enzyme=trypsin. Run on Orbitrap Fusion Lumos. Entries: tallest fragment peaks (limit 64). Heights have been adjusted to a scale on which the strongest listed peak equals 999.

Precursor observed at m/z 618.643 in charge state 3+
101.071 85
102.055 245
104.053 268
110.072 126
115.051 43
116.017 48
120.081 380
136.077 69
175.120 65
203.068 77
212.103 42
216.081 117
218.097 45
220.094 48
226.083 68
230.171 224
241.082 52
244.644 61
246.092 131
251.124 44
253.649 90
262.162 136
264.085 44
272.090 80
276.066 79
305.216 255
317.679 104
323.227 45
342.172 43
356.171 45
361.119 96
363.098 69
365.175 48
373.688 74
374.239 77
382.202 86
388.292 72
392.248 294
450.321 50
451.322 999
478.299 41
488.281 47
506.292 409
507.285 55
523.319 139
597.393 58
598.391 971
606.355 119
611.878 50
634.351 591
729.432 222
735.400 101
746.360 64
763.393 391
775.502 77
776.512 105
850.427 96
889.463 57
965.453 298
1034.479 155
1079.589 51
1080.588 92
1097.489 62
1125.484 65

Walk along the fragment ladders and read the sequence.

A neutral mass of 1852.907 Da follows from the precursor at m/z 618.643 with charge 3+.

In the y series, reading runs from the C-terminus and begins at water plus a proton (19.018):
y1 451.322: +432.304 = K(+304.21)
y2 598.391: +147.069 = F
y3 729.432: +131.041 = M
y4 889.463: +160.031 = C(+57.02)
Last y ion to MH+: 964.45 = an open gap

The b series is read from the N-terminus and starts from a proton (1.007):
b1 392.248: +391.241 = S with the terminal +304.21
b2 506.292: +114.044 = N
b3 634.351: +128.059 = Q
b4 763.393: +129.042 = E
b5 850.427: +87.034 = S
b6 965.453: +115.026 = D
b7 1125.484: +160.031 = C(+57.02)
The gap from the last b ion to the whole peptide (MH+, less water) is 710.42, which corresponds to an open gap

Calculated mass 1852.894 Da; matched peptide (+304.21)-SNQESDC(+57.02)MFK(+304.21).

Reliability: almost certain
Identified fragments: 101.071 [imm. Q], 102.055 [imm. E], 104.053 [imm. M], 120.081 [imm. F], 203.068 [internal SD], 276.066 [internal DC(+57.02)], 305.216 [tag ion], 363.098 [internal SDC(+57.02)], 392.248 [b1+], 451.322 [y1+], 478.299 [a2+], 488.281 [b2-H2O+], 506.292 [b2+], 598.391 [y2+], 606.355 [a3+], 634.351 [b3+], 729.432 [y3+], 735.400 [a4+], 763.393 [b4+], 850.427 [b5+], 889.463 [y4+], 965.453 [b6+], 1097.489 [a7+], 1125.484 [b7+]